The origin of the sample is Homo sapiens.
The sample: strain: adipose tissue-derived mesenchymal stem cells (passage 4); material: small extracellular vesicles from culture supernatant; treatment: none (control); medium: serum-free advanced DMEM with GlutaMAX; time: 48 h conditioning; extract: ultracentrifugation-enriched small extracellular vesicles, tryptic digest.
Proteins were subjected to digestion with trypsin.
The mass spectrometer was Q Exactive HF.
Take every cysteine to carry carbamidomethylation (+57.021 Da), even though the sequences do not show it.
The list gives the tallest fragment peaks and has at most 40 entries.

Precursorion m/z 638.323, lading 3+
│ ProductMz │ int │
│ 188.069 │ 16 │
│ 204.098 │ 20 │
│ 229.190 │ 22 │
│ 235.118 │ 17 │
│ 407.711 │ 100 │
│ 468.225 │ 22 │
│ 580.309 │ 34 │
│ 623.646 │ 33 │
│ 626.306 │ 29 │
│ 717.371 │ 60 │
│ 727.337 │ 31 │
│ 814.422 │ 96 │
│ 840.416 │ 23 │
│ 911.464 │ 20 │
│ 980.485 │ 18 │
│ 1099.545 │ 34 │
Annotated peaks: 407.711 y6++, 814.422 y6+, 717.371 y5+, 580.309 y4+, 1099.545 b10+, 727.337 b6+, 840.416 b7+, 911.464 b8+, 980.485 b9-H2O+, 235.118 PH internal
Peptide call: [Formyl]-EQGLRDIASTPHELYR, 0.30
Neutral mass: 1911.947 Da